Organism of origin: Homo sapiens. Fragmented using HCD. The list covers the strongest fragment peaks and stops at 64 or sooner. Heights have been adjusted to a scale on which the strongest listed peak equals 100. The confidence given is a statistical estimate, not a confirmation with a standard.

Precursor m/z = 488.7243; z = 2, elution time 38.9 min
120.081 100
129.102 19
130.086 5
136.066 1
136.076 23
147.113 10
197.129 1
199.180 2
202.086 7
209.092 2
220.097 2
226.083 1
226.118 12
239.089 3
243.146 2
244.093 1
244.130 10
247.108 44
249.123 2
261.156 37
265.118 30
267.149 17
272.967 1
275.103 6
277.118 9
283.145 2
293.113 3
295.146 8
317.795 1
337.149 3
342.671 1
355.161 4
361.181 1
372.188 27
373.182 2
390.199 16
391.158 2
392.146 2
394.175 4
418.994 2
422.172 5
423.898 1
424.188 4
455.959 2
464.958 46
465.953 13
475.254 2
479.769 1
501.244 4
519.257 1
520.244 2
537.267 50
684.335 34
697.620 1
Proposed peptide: EYFFENK 99%
Mods: none; Molecular formula: C47H61N9O14; Theoretical neutral mass: 975.4338 Da; Error: +0.3 ppm; Intensity explained: 72%; Protein match: Fanconi anemia group D2 protein (FANCD2, Q9BXW9); Location: 159-165; Observed mass: 975.434 Da; Stretches of unproven order: E1-Y2
What each peak is: 120.081 (Imm-F), 129.102 (y1-18), 130.086 (y1-17), 136.076 (Imm-Y), 147.113 (y1), 226.083 (internal EN-18), 243.146 (y2-18), 244.093 (internal EN), 244.130 (y2-17), 249.123 (internal FE-28), 261.156 (y2), 265.118 (a2), 267.149 (internal FF-28), 275.103 (b2-18), 277.118 (internal FE), 293.113 (b2), 295.146 (internal FF), 342.671 (y5^2+), 372.188 (y3-18), 390.199 (y3), 391.158 (internal FEN), 422.172 (b3-18), 424.188 (internal FFE), 519.257 (y4-18), 520.244 (y4-17), 537.267 (y4), 684.335 (y5)